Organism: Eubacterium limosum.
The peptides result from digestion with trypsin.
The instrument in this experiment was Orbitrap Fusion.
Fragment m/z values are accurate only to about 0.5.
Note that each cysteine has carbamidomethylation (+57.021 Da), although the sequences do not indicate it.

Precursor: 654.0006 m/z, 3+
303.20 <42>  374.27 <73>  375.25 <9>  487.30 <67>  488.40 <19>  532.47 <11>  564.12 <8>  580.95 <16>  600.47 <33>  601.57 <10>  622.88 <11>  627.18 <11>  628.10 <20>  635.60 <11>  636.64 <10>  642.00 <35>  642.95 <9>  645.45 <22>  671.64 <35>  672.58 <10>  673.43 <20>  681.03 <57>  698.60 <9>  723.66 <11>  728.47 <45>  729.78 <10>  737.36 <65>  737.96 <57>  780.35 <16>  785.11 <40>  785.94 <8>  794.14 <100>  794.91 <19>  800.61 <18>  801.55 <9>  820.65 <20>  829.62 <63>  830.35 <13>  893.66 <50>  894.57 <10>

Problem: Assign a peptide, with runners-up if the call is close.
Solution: EKETDLESEVEALIAQR
Chance of being right: 0.98

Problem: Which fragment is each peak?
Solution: 303.20 is y2+ | 374.27 is y3+ | 375.25 is y3+ iso1 | 487.30 is y4+ | 580.95 is b10++ | 600.47 is y5+ | 601.57 is y5+ iso1 | 622.88 is y11++ | 645.45 is b11++ | 671.64 is y6+ | 672.58 is y6+ iso1 | 681.03 is b12++ | 737.36 is b13++ or y13++ | 785.11 is b14-H2O++ | 794.14 is b14++ | 800.61 is y7+ | 801.55 is y7+ iso1 | 820.65 is b15-H2O++ | 829.62 is b15++ | 893.66 is b16++

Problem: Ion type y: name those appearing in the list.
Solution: y2, y3, y4, y5, y6, y7 and y11.